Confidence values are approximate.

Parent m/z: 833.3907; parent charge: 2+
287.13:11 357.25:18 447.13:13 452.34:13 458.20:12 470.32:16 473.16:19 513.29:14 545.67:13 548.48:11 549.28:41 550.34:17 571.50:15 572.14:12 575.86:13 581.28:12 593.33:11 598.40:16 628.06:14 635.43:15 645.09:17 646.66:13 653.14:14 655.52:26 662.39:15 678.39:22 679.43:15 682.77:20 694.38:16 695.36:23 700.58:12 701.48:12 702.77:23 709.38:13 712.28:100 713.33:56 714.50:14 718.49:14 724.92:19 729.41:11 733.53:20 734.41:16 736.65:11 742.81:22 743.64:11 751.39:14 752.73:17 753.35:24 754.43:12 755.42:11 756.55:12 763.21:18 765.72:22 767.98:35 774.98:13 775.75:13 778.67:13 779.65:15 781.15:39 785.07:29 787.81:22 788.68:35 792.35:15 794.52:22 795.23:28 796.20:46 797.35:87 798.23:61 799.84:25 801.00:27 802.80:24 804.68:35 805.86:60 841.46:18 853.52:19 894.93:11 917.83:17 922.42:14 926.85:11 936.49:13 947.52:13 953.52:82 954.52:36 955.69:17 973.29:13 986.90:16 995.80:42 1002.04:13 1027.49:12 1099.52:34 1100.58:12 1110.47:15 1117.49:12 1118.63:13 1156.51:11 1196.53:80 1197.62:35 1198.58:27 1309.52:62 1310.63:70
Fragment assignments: y5 (549.28); y6 (712.28); y8 (953.52); y9 (1196.53); y10 (1309.52); y10 2+ (655.52); y12 2+ (733.53); b4 (357.25); b5 (470.32); b9 (1117.49); y6-H2O (694.38); b5-H2O (452.34); b9-H2O (1099.52); b6-H2O or y6-NH3 (695.36); b8-H2O or y8-NH3 (936.49); y5 iso1 (550.34); y9 iso1 (1197.62)
Candidate peptides:
#1 SLGVLY[Phospho]LQYGDETK (0.90)
Modified residues: phosphorylation on Y6; Calculated monoisotopic mass: 1664.7699 Da; Precursor mass error: -1.8 ppm; Share of listed intensity explained: 26%; Cleavages seen: 6 of 13; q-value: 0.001; Protein match: Sickle tail protein homolog (KIAA1217, Q5T5P2); Protein positions: 183-196; Taxon: Homo sapiens; Order not fixed by the main ion series: S1-L2, G3-V4, L7-Q8, G10-K14

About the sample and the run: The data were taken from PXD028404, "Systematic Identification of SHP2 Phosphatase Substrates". Organism: Homo sapiens. Sample details: strain: HEK293 SHP2 knockout; material: cells; genotype: wild-type SHP2; treatment: EGF; extract: global, PT66 phosphotyrosine antibody and PolyMAC enrichment. Cleaved with trypsin. Instrument = LTQ Orbitrap Velos; fragmentation = CID. MS2 resolution: low (0.5 m/z tolerance).